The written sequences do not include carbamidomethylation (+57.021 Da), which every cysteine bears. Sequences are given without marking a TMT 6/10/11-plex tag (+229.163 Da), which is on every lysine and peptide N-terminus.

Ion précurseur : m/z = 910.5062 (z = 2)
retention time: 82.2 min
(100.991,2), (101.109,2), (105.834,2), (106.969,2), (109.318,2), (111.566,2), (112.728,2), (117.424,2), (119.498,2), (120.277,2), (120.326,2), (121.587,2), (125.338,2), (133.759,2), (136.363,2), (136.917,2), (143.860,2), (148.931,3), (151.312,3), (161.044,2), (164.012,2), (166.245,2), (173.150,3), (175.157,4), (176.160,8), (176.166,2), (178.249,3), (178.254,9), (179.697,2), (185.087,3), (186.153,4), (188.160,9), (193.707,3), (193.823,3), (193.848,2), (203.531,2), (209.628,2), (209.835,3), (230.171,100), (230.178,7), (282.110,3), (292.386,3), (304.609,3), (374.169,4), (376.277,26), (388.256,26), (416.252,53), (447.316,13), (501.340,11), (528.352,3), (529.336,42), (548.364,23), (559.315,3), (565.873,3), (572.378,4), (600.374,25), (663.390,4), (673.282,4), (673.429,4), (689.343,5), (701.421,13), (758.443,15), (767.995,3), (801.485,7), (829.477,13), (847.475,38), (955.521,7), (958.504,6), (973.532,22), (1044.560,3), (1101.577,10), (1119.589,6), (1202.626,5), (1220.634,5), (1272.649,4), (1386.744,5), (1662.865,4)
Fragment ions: no ion series assigned
Top hit: unknown

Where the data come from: The sample is from Desulfitobacterium hafniense DCB-2. Experimental condition: strain: DCB-2; material: cells; extract: OFF-Gel peptide fraction; fraction: 05. The digestion used trypsin. Fragmentation by HCD; spectra measured on Orbitrap Fusion Lumos.